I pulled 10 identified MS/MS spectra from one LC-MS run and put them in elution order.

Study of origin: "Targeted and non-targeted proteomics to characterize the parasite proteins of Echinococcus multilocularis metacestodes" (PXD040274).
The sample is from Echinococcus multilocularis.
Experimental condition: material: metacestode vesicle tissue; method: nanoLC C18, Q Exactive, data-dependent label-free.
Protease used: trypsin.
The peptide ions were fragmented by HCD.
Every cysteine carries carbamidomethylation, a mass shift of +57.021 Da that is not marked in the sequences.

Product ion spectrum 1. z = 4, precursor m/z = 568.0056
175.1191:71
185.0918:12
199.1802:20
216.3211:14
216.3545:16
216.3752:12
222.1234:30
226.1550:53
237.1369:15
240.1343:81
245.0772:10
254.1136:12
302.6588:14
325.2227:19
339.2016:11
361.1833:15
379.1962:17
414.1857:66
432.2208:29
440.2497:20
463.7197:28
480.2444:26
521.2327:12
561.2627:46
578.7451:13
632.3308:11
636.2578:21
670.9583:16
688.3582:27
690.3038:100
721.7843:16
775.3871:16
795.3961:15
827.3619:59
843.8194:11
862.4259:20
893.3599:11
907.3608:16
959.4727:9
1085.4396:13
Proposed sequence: EKPKVDEGNDDDVHEEAADR via the M+1 peak (secure, 99%)
Peak labels:
175.1191:71 (y1)
185.0918:12 (?)
199.1802:20 (?)
216.3211:14 (?)
216.3545:16 (?)
216.3752:12 (?)
222.1234:30 (?)
226.1550:53 (int. KP)
237.1369:15 (?)
240.1343:81 (b2-H2O)
245.0772:10 (int. DE)
254.1136:12 (?)
302.6588:14 (?)
325.2227:19 (int. PKV)
339.2016:11 (?)
361.1833:15 (y3)
379.1962:17 (?)
414.1857:66 (y7(2+))
432.2208:29 (y4)
440.2497:20 (int. PKVD)
463.7197:28 (y8(2+))
480.2444:26 (?)
521.2327:12 (y9(2+))
561.2627:46 (y5)
578.7451:13 (y10(2+))
632.3308:11 (?)
636.2578:21 (y11(2+))
670.9583:16 (y18(3+))
688.3582:27 (?)
690.3038:100 (y6)
721.7843:16 (y13(2+))
775.3871:16 (?)
795.3961:15 (?)
827.3619:59 (y7)
843.8194:11 (y15(2+))
862.4259:20 (?)
893.3599:11 (y16(2+))
907.3608:16 (?)
959.4727:9 (?)
1085.4396:13 (?)

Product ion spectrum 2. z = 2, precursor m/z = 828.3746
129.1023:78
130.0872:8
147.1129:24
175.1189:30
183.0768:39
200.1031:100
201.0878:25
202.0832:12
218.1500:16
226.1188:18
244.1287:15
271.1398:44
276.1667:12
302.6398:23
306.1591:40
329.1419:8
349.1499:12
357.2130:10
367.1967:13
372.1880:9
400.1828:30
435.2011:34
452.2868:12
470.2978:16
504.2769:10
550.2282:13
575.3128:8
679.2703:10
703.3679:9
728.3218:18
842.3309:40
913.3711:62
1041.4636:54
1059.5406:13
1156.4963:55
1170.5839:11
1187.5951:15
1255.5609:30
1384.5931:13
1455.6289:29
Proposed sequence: AQAEVDKAYEDEMR via the M+1 peak (secure, 99%)
Peak labels:
129.1023:78 (?)
130.0872:8 (?)
147.1129:24 (?)
175.1189:30 (y1)
183.0768:39 (b2-NH3)
200.1031:100 (b2)
201.0878:25 (int. AE)
202.0832:12 (?)
218.1500:16 (?)
226.1188:18 (?)
244.1287:15 (int. DK)
271.1398:44 (b3)
276.1667:12 (?)
302.6398:23 (?)
306.1591:40 (y2)
329.1419:8 (?)
349.1499:12 (?)
357.2130:10 (?)
367.1967:13 (?)
372.1880:9 (a4)
400.1828:30 (b4)
435.2011:34 (y3)
452.2868:12 (?)
470.2978:16 (?)
504.2769:10 (?)
550.2282:13 (y4)
575.3128:8 (?)
679.2703:10 (y5)
703.3679:9 (?)
728.3218:18 (y12(2+))
842.3309:40 (y6)
913.3711:62 (y7)
1041.4636:54 (y8)
1059.5406:13 (?)
1156.4963:55 (y9)
1170.5839:11 (?)
1187.5951:15 (?)
1255.5609:30 (y10)
1384.5931:13 (y11)
1455.6289:29 (y12)

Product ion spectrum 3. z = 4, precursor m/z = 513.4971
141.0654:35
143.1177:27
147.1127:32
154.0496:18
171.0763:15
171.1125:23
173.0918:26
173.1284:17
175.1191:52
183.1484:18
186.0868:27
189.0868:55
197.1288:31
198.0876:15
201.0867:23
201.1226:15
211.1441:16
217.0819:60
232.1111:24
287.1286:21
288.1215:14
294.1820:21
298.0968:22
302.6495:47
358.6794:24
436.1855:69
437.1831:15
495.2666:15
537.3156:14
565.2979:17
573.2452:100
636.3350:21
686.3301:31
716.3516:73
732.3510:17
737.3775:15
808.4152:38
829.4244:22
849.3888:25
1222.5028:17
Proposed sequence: IGGAEGTKLDEEYIHCEK via the M+2 peak (probable, 90%)
Peak labels:
141.0654:35 (?)
143.1177:27 (a2)
147.1127:32 (y1)
154.0496:18 (?)
171.0763:15 (?)
171.1125:23 (b2)
173.0918:26 (?)
173.1284:17 (?)
175.1191:52 (?)
183.1484:18 (?)
186.0868:27 (int. GGA)
189.0868:55 (?)
197.1288:31 (?)
198.0876:15 (?)
201.0867:23 (?)
201.1226:15 (?)
211.1441:16 (?)
217.0819:60 (?)
232.1111:24 (?)
287.1286:21 (y4(2+))
288.1215:14 (int. EGT)
294.1820:21 (?)
298.0968:22 (?)
302.6495:47 (?)
358.6794:24 (?)
436.1855:69 (y3)
437.1831:15 (?)
495.2666:15 (?)
537.3156:14 (?)
565.2979:17 (?)
573.2452:100 (y4)
636.3350:21 (?)
686.3301:31 (y5)
716.3516:73 (?)
732.3510:17 (y11(2+))
737.3775:15 (?)
808.4152:38 (?)
829.4244:22 (?)
849.3888:25 (y6)
1222.5028:17 (y9)

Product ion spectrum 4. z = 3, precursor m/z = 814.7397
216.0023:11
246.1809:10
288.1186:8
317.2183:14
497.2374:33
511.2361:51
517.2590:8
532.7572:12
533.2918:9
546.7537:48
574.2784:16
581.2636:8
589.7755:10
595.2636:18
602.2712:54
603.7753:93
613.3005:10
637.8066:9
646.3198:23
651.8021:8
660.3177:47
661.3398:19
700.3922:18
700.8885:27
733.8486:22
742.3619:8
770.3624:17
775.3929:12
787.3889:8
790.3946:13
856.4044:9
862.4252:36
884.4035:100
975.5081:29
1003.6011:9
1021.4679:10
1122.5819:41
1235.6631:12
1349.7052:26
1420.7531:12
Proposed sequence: CRDGIPANHANIFLSNGASEAVK via the M+1 peak (secure, 99%)
Peak labels:
216.0023:11 (?)
246.1809:10 (y2)
288.1186:8 (int. ASE)
317.2183:14 (y3)
497.2374:33 (?)
511.2361:51 (b9(2+))
517.2590:8 (?)
532.7572:12 (?)
533.2918:9 (y5)
546.7537:48 (b10(2+))
574.2784:16 (a5)
581.2636:8 (?)
589.7755:10 (?)
595.2636:18 (b11-NH3(2+))
602.2712:54 (b5)
603.7753:93 (b11(2+))
613.3005:10 (?)
637.8066:9 (?)
646.3198:23 (?)
651.8021:8 (b12-NH3(2+))
660.3177:47 (b12(2+))
661.3398:19 (?)
700.3922:18 (?)
700.8885:27 (?)
733.8486:22 (b13(2+))
742.3619:8 (a7)
770.3624:17 (b7)
775.3929:12 (y8)
787.3889:8 (?)
790.3946:13 (b14(2+))
856.4044:9 (a8)
862.4252:36 (y9)
884.4035:100 (b8)
975.5081:29 (y10)
1003.6011:9 (?)
1021.4679:10 (b9)
1122.5819:41 (y11)
1235.6631:12 (y12)
1349.7052:26 (y13)
1420.7531:12 (y14)

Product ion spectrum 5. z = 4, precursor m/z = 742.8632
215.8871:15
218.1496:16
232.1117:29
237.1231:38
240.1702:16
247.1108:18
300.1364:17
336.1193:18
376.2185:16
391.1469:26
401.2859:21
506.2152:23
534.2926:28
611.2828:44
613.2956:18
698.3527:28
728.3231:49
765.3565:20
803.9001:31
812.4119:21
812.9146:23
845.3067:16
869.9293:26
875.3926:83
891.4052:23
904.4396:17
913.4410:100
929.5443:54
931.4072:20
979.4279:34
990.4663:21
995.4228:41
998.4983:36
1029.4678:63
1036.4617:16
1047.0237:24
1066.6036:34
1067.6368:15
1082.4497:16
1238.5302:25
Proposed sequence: TYKGYDFPGISDQENWHGKPLGTSAAK via the M+1 peak (secure, 99%)
Peak labels:
215.8871:15 (?)
218.1496:16 (y2)
232.1117:29 (?)
237.1231:38 (a2)
240.1702:16 (?)
247.1108:18 (b2-H2O)
300.1364:17 (?)
336.1193:18 (int. GYD)
376.2185:16 (y4)
391.1469:26 (?)
401.2859:21 (?)
506.2152:23 (?)
534.2926:28 (y6)
611.2828:44 (?)
613.2956:18 (b5)
698.3527:28 (y20(3+))
728.3231:49 (b6)
765.3565:20 (?)
803.9001:31 (y15-NH3(2+))
812.4119:21 (y15(2+))
812.9146:23 (y15(2+) iso1)
845.3067:16 (?)
869.9293:26 (y16(2+))
875.3926:83 (b7)
891.4052:23 (?)
904.4396:17 (y17-H2O(2+))
913.4410:100 (y17(2+))
929.5443:54 (y10)
931.4072:20 (?)
979.4279:34 (?)
990.4663:21 (?)
995.4228:41 (?)
998.4983:36 (y19(2+))
1029.4678:63 (b9)
1036.4617:16 (?)
1047.0237:24 (y20(2+))
1066.6036:34 (y11)
1067.6368:15 (?)
1082.4497:16 (?)
1238.5302:25 (?)

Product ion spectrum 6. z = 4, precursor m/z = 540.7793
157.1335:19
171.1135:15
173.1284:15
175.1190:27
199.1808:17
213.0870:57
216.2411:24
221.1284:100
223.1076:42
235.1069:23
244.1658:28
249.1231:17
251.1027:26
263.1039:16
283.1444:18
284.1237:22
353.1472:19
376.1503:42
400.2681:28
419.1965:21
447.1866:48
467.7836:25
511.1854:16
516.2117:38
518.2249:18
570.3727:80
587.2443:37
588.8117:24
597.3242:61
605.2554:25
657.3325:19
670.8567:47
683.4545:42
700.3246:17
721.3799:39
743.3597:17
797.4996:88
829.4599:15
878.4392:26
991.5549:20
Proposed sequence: APDYASITFDSGHNLGIRPK via the M+1 peak (secure, 98%)
Peak labels:
157.1335:19 (?)
171.1135:15 (int. LG)
173.1284:15 (?)
175.1190:27 (?)
199.1808:17 (?)
213.0870:57 (int. PD)
216.2411:24 (?)
221.1284:100 (int. TF-CO)
223.1076:42 (?)
235.1069:23 (int. YA)
244.1658:28 (y2)
249.1231:17 (int. TF)
251.1027:26 (?)
263.1039:16 (int. FD)
283.1444:18 (?)
284.1237:22 (b3)
353.1472:19 (?)
376.1503:42 (int. PDY)
400.2681:28 (y3)
419.1965:21 (?)
447.1866:48 (b4)
467.7836:25 (y8(2+))
511.1854:16 (?)
516.2117:38 (?)
518.2249:18 (b5)
570.3727:80 (y5)
587.2443:37 (b6-H2O)
588.8117:24 (y11-NH3(2+))
597.3242:61 (y11(2+))
605.2554:25 (b6)
657.3325:19 (?)
670.8567:47 (y12(2+))
683.4545:42 (y6)
700.3246:17 (b7-H2O)
721.3799:39 (y13(2+))
743.3597:17 (?)
797.4996:88 (y7)
829.4599:15 (?)
878.4392:26 (?)
991.5549:20 (?)

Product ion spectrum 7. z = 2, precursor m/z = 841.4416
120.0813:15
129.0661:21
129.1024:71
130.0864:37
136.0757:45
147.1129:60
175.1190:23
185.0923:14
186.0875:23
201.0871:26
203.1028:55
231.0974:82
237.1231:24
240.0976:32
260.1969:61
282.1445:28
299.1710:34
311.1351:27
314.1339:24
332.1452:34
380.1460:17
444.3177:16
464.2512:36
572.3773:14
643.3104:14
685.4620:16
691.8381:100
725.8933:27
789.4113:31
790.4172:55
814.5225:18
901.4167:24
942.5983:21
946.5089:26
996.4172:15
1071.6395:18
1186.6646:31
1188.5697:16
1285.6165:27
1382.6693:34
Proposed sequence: TETYDEKEIQAILK via the M+1 peak (secure, 99%)
Peak labels:
120.0813:15 (?)
129.0661:21 (?)
129.1024:71 (y1-H2O)
130.0864:37 (y1-NH3)
136.0757:45 (imm. Y)
147.1129:60 (y1)
175.1190:23 (?)
185.0923:14 (?)
186.0875:23 (?)
201.0871:26 (?)
203.1028:55 (a2)
231.0974:82 (b2)
237.1231:24 (?)
240.0976:32 (?)
260.1969:61 (y2)
282.1445:28 (?)
299.1710:34 (?)
311.1351:27 (?)
314.1339:24 (b3-H2O)
332.1452:34 (b3)
380.1460:17 (int. TYD)
444.3177:16 (y4)
464.2512:36 (?)
572.3773:14 (y5)
643.3104:14 (?)
685.4620:16 (y6)
691.8381:100 (?)
725.8933:27 (y12(2+))
789.4113:31 (?)
790.4172:55 (y13(2+))
814.5225:18 (?)
901.4167:24 (?)
942.5983:21 (y8)
946.5089:26 (?)
996.4172:15 (b8)
1071.6395:18 (y9)
1186.6646:31 (y10)
1188.5697:16 (?)
1285.6165:27 (?)
1382.6693:34 (?)

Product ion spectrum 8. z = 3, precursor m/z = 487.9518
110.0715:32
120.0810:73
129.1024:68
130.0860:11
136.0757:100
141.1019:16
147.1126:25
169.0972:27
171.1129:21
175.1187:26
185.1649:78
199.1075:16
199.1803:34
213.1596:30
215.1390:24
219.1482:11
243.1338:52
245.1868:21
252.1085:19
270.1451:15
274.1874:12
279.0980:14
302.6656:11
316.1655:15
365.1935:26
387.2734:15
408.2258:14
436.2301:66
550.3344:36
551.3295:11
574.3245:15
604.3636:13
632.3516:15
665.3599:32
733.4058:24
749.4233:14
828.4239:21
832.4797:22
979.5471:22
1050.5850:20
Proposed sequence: LVTPAFVESELKK via the M+1 peak (secure, 99%)
Peak labels:
110.0715:32 (?)
120.0810:73 (imm. F)
129.1024:68 (y1-H2O)
130.0860:11 (y1-NH3)
136.0757:100 (?)
141.1019:16 (?)
147.1126:25 (y1)
169.0972:27 (?)
171.1129:21 (?)
175.1187:26 (?)
185.1649:78 (a2)
199.1075:16 (?)
199.1803:34 (?)
213.1596:30 (b2)
215.1390:24 (?)
219.1482:11 (?)
243.1338:52 (?)
245.1868:21 (?)
252.1085:19 (?)
270.1451:15 (int. TPA)
274.1874:12 (?)
279.0980:14 (?)
302.6656:11 (?)
316.1655:15 (int. PAF)
365.1935:26 (?)
387.2734:15 (?)
408.2258:14 (y7-NH3(2+))
436.2301:66 (?)
550.3344:36 (?)
551.3295:11 (?)
574.3245:15 (y10(2+))
604.3636:13 (y5)
632.3516:15 (?)
665.3599:32 (?)
733.4058:24 (y6)
749.4233:14 (?)
828.4239:21 (?)
832.4797:22 (y7)
979.5471:22 (y8)
1050.5850:20 (y9)

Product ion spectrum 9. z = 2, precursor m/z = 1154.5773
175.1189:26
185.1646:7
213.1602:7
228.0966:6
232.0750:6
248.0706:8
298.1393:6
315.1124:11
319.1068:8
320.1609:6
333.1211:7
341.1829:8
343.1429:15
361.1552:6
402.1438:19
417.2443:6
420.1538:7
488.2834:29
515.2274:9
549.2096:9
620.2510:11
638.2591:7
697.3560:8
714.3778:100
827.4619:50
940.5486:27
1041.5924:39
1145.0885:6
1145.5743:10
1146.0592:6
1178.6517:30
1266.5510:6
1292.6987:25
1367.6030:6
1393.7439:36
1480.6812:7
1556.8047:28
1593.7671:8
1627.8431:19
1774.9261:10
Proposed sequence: ISCATFAYTNHTILPEALER via the M+1 peak (secure, 99%)
Peak labels:
175.1189:26 (y1)
185.1646:7 (?)
213.1602:7 (?)
228.0966:6 (?)
232.0750:6 (int. CA)
248.0706:8 (int. SC)
298.1393:6 (int. PEA)
315.1124:11 (int. CAT-H2O)
319.1068:8 (int. SCA)
320.1609:6 (int. ATF)
333.1211:7 (int. CAT)
341.1829:8 (?)
343.1429:15 (b3-H2O)
361.1552:6 (b3)
402.1438:19 (?)
417.2443:6 (y3)
420.1538:7 (int. SCAT)
488.2834:29 (y4)
515.2274:9 (b5-H2O)
549.2096:9 (?)
620.2510:11 (?)
638.2591:7 (?)
697.3560:8 (y6-NH3)
714.3778:100 (y6)
827.4619:50 (y7)
940.5486:27 (y8)
1041.5924:39 (y9)
1145.0885:6 (?)
1145.5743:10 (?)
1146.0592:6 (?)
1178.6517:30 (y10)
1266.5510:6 (b11)
1292.6987:25 (y11)
1367.6030:6 (b12)
1393.7439:36 (y12)
1480.6812:7 (b13)
1556.8047:28 (y13)
1593.7671:8 (b14)
1627.8431:19 (y14)
1774.9261:10 (y15)

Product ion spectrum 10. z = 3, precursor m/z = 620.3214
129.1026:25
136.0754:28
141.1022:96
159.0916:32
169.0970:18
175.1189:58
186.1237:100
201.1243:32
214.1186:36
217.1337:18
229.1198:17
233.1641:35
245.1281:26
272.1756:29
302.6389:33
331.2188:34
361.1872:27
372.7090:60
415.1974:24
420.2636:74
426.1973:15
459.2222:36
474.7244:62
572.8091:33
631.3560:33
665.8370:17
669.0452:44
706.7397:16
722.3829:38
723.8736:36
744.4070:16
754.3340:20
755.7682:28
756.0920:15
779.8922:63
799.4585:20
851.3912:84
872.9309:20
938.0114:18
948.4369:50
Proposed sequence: IWDLADLTADGQLDRR via the M+1 peak (secure, 99%)
Peak labels:
129.1026:25 (?)
136.0754:28 (?)
141.1022:96 (?)
159.0916:32 (imm. W)
169.0970:18 (?)
175.1189:58 (y1)
186.1237:100 (?)
201.1243:32 (?)
214.1186:36 (?)
217.1337:18 (?)
229.1198:17 (?)
233.1641:35 (?)
245.1281:26 (?)
272.1756:29 (a2)
302.6389:33 (?)
331.2188:34 (y2)
361.1872:27 (?)
372.7090:60 (y6(2+))
415.1974:24 (b3)
420.2636:74 (?)
426.1973:15 (?)
459.2222:36 (?)
474.7244:62 (?)
572.8091:33 (y10(2+))
631.3560:33 (?)
665.8370:17 (y12(2+))
669.0452:44 (?)
706.7397:16 (?)
722.3829:38 (y13(2+))
723.8736:36 (?)
744.4070:16 (y6)
754.3340:20 (?)
755.7682:28 (?)
756.0920:15 (?)
779.8922:63 (y14(2+))
799.4585:20 (?)
851.3912:84 (?)
872.9309:20 (y15(2+))
938.0114:18 (?)
948.4369:50 (?)